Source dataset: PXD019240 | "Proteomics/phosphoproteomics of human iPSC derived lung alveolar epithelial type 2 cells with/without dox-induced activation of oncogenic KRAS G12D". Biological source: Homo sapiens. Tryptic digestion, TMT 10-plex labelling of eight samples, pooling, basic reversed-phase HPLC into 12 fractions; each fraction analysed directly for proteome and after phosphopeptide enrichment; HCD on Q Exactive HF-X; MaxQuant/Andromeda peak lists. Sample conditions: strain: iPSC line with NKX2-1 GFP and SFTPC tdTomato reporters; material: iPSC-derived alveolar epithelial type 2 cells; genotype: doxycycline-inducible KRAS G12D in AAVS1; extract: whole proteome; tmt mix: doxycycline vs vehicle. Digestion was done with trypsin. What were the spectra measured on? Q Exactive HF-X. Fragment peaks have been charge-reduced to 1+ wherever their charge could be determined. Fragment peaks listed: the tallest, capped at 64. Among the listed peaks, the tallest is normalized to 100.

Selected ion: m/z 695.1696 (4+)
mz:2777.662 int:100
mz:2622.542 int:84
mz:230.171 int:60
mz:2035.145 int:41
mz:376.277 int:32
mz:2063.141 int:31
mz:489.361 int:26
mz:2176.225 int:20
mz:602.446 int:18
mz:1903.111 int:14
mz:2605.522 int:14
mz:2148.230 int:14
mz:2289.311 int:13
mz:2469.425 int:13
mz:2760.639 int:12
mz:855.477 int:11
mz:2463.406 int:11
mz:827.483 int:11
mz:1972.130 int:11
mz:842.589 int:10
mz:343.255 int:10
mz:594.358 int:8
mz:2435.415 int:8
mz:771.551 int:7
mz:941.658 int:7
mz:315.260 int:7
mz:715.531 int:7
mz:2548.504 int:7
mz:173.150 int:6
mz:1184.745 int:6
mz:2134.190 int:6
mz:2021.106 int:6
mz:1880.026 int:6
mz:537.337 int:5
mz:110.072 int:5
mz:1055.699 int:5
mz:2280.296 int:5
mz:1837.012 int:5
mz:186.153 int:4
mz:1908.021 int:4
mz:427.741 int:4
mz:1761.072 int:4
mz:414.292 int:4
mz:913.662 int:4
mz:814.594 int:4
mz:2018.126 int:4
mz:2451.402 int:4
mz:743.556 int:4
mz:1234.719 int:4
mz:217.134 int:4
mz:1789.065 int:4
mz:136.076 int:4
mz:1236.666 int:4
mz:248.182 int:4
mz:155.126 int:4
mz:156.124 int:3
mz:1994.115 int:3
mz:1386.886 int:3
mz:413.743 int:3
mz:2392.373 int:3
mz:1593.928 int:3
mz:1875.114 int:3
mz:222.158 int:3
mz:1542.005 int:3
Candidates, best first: {"[TMT6plex]-IAK[TMT6plex]AVNEK[TMT6plex]SC[Carbamidomethyl]NC[Carbamidomethyl]LLLK[TMT6plex]": 0.99}
Modifications: a TMT 6/10/11-plex tag on the N-terminus, a TMT 6/10/11-plex tag on K3, a TMT 6/10/11-plex tag on K8, carbamidomethylation on C10, carbamidomethylation on C12 and a TMT 6/10/11-plex tag on K16 | Elemental formula: C111[13C]16H221N27[15N]4O32S2 | Precursor error: +0.5 ppm | Matched intensity: 63% | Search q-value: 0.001 | Protein's organism: Homo sapiens | Precursor neutral mass: 2776.649 Da | Residues the ladder does not order: S9-C10
Peak annotations: 230.17: tag ion | 315.26: a(1) | 343.26: b(1) | 376.28: y(1) | 414.29: b(2) | 489.36: y(2) | 602.45: y(3) | 715.53: y(4) | 743.56: a(3) | 771.55: b(3) | 814.59: a(4) | 842.59: b(4) | 913.66: a(5) | 941.66: b(5) | 1055.70: b(6) | 1184.75: b(7) | 1236.67: y(8) | 1542.01: b(8) | 1593.93: y(9) | 1761.07: a(10) | 1789.07: b(10) | 1837.01: y(11) | 1875.11: a(11) | 1903.11: b(11) | 2035.15: a(12) | 2063.14: b(12) | 2148.23: a(13) | 2176.23: b(13) | 2289.31: b(14) | 2435.42: y(15) | 2777.66: p